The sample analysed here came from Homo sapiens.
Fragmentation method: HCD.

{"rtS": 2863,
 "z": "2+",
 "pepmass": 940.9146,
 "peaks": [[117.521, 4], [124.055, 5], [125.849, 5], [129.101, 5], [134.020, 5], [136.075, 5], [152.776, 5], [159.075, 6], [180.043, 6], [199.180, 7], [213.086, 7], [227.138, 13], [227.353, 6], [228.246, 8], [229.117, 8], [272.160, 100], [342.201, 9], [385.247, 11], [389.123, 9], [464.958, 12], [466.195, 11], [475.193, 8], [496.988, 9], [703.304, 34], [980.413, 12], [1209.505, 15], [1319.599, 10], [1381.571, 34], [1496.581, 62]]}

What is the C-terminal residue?
Phenylalanine, written F.

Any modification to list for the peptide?
No.

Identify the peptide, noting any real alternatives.
SALLDGDTQNYDLDHGF, very strong

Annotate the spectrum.
ion	m/z
imm(Y)	136.075
b2	159.075
int. LD	229.117
b3	272.160
int. LLD	342.201
b4	385.247
y4	475.193
y6	703.304
y8	980.413
y10	1209.505
y12	1381.571
y13	1496.581